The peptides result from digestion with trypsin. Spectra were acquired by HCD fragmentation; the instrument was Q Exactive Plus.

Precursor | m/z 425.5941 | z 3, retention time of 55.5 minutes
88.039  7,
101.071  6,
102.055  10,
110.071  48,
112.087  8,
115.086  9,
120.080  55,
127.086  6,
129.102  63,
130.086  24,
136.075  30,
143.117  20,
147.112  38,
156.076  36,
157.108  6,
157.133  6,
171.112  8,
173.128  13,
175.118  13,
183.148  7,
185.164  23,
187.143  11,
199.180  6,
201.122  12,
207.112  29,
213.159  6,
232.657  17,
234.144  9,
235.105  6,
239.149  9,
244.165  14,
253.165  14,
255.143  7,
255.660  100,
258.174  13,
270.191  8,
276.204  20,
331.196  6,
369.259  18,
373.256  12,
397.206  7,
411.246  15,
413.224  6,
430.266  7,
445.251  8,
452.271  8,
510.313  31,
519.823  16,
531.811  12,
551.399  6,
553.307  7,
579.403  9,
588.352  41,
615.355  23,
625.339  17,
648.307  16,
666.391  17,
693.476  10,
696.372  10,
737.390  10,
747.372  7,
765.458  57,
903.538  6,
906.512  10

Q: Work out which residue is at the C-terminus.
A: Histidine, H.

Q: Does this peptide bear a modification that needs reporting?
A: No, there is none to report.

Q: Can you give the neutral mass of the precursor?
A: By the relation M = (m/z − 1.00728) × 3, M is 1273.760 Da.

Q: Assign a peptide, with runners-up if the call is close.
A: VLRPLADVRVH
Probability: 0.99

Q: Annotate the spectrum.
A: 88.039 is imm(D); 110.071 is imm(H); 112.087 is imm(R-NH3); 156.076 is y1; 185.164 is a2; 213.159 is b2; 255.143 is y2; 255.660 is y4^2+; 270.191 is internal-LR; 369.259 is b3; 397.206 is internal-PLAD; 411.246 is y3; 445.251 is y8-NH3^2+; 510.313 is y4; 531.811 is y9^2+; 588.352 is y10^2+; 625.339 is y5; 696.372 is y6; 765.458 is b7; 906.512 is y8

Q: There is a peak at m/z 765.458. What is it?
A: The annotation at m/z 765.458 is b7, which stands for the first 7 residues (VLRPLAD), charge 1+.

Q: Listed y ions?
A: y1, y2, y3, y4, y5, y6, y8, y9 and y10.